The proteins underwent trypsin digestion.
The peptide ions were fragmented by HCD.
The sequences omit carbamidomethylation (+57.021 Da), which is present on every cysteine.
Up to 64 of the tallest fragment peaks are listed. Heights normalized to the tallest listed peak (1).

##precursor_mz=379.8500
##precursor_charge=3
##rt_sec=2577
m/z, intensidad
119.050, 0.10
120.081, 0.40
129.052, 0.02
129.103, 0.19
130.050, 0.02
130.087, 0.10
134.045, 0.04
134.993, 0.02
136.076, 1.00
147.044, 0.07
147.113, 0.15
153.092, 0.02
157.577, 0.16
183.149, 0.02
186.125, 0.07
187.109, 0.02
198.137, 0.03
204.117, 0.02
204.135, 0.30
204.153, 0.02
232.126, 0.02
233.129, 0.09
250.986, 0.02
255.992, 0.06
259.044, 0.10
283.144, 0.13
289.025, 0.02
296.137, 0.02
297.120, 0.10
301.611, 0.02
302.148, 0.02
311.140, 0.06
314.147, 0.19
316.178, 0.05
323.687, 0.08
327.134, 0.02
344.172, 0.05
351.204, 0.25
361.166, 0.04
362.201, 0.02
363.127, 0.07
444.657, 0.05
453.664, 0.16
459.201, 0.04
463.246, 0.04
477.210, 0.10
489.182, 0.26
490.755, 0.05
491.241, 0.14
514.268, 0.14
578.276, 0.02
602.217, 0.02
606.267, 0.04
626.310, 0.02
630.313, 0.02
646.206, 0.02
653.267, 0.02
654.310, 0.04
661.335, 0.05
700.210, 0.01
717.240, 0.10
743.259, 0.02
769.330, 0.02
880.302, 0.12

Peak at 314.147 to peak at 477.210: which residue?
With a residue mass of 163.063, tyrosine (Y) matches the gap of 163.063.

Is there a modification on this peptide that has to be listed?
Yes, modified as follows: acetylation on the N-terminus.

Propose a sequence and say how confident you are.
#1 [Acetyl]-DRYFYFGK (99%)

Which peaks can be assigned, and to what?
147.113,y1
204.135,y2
351.204,y3
514.268,y4
661.335,y5
490.755,y7++
314.147,b2
157.577,b2++
477.210,b3
129.103,y1-H2O
130.087,y1-NH3
186.125,y2-H2O
187.109,y2-NH3
296.137,b2-H2O
297.120,b2-NH3
459.201,b3-H2O
606.267,b4-H2O
769.330,b5-H2O
130.050,a1
283.144,internal-YF-CO
311.140,internal-YF
120.081,immonium F
136.076,immonium Y

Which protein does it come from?
Pancreatic adenocarcinoma up-regulated factor (ZG16B, Q96DA0), residues 104 to 111.